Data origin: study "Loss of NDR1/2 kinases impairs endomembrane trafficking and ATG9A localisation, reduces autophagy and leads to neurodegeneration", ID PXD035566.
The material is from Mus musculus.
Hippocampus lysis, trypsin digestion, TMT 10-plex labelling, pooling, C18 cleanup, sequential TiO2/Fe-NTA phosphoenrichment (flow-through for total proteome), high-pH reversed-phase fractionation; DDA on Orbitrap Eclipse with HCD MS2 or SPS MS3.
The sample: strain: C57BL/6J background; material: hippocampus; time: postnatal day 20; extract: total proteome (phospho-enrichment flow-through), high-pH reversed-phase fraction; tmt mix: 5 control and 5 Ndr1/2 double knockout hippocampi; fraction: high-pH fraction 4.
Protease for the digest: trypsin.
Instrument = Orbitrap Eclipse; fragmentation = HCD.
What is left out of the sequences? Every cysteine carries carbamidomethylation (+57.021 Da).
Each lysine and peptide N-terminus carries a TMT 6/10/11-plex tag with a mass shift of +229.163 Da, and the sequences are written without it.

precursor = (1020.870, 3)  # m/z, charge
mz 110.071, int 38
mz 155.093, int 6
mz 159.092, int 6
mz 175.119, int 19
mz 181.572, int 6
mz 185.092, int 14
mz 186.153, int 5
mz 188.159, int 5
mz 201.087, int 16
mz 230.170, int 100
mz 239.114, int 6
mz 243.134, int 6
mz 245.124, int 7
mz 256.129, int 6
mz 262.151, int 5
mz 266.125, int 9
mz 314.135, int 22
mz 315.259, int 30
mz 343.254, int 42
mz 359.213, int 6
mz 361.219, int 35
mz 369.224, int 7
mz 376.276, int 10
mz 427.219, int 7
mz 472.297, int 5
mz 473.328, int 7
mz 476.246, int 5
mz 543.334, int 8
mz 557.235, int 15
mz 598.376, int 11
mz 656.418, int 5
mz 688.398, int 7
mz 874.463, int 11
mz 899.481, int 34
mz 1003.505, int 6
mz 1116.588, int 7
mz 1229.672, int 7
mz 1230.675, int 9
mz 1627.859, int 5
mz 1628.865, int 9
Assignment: LPGTWDPATHQGGNGILLEGELVDVSR
Confidence: confident
Other possibilities: nothing close
Chemical formula: C132[13C]4H215N36[15N]O43; Theoretical neutral mass: 3059.5879 Da; Explained intensity: 77%; Backbone bonds with an ion: 13 of 26; Species: Mus musculus
Explained peaks: 230.170 -> cleaved tag, 343.254 -> b1, 110.071 -> immonium H, 361.219 -> y3, 899.481 -> b6, 315.259 -> a1, 175.119 -> y1, 557.235 -> PGTWD internal, 874.463 -> y8, 598.376 -> b4, 1628.865 -> y16+i, 266.125 -> HQ internal, 1230.675 -> y11+i, 1116.588 -> y10, 688.398 -> y6, 1229.672 -> y11, 245.124 -> y2-NH3, 243.134 -> LE internal, 159.092 -> immonium W, 239.114 -> TH internal, 256.129 -> PGT internal, 1003.505 -> y9, 476.246 -> y4, 1627.859 -> y16, 262.151 -> y2